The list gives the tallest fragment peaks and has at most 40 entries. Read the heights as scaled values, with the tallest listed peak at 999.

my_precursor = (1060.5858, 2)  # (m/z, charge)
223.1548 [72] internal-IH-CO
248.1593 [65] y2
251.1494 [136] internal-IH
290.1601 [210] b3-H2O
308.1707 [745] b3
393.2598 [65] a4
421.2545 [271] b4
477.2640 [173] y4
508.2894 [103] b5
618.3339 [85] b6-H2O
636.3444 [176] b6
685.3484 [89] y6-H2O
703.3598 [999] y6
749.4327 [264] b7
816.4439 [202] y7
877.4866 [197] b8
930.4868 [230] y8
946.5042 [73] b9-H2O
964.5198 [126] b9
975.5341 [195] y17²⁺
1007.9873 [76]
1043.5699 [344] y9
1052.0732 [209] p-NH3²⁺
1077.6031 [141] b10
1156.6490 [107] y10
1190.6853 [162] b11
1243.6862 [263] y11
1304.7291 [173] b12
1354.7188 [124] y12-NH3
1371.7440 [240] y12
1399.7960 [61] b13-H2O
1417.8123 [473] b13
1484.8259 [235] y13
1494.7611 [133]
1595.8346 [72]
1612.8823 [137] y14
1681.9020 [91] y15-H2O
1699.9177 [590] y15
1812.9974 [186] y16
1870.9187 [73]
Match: GIHISQLQSILNLPETQTK - firm, 99%
Modifications: none
Mass error: -3.1 ppm
Intensity explained: 96%
Backbone bonds with an ion: 14 of 18
Taxon: Arabidopsis thaliana
Peptide ends: one end was not made by the enzyme
Residues whose order the peaks leave open: G1-I2, P14-E15, T16-Q17, T18-K19

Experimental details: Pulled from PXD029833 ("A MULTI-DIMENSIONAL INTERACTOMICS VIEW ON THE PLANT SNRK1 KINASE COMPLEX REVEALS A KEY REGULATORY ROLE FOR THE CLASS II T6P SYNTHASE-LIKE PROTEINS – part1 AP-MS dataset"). The origin of the sample is Arabidopsis thaliana. Proteolytic enzyme: trypsin.